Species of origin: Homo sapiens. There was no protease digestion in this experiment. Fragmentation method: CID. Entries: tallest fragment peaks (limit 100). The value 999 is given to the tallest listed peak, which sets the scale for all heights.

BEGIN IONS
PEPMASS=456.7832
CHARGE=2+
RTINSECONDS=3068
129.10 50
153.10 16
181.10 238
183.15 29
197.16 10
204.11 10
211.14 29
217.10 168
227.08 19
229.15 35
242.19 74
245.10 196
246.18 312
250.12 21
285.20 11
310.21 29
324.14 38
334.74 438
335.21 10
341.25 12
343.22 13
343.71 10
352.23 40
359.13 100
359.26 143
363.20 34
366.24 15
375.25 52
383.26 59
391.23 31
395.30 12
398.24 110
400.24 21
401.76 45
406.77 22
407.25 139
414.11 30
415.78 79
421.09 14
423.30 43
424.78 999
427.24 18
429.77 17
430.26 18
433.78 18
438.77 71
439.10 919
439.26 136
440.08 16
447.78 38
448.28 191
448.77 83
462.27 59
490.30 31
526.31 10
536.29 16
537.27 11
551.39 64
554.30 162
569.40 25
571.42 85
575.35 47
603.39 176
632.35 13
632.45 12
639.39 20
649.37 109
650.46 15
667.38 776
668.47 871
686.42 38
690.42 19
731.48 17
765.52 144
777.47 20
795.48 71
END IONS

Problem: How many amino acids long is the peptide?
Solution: Residue count: 8.

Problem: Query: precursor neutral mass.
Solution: 911.552 Da, from (m/z − 1.00728) × 2.

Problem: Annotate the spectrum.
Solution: 424.78 (parent-64^2), 668.47 (y6), 667.38 (b6), 334.74 (y6^2), 246.18 (y2), 181.10 (b2-64), 245.10 (b2), 603.39 (b6-64), 217.10 (a2), 554.30 (b5), 765.52 (y7), 359.26 (y3), 398.24 (b7^2), 649.37 (b6-18), 571.42 (y5), 242.19 (int IK), 795.48 (b7), 551.39 (int PLVIK), 383.26 (y7^2), 423.30 (int PLVI), 324.14 (b3-18), 447.78 (parent-18^2), 229.15 (y2-17), 490.30 (b5-64), 391.23 (b4-64), 183.15 (int PL-28), 211.14 (int PL), 310.21 (int PLV), 639.39 (a6), 777.47 (b7-18), 227.08 (b2-18), 731.48 (b7-64), 536.29 (b5-18), 341.25 (y3-18), 526.31 (a5)

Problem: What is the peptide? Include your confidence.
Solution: M[Oxidation]PPLVIKV, 0.99

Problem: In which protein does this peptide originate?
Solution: Myoferlin (MYOF, Q9NZM1), residues 1370 to 1377.

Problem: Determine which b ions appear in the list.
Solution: b2, b5, b6 and b7.

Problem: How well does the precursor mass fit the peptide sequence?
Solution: The theoretical m/z is 456.7830, which gives an error of +0.5 ppm.

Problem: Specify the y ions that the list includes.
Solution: y2, y3, y5, y6 and y7.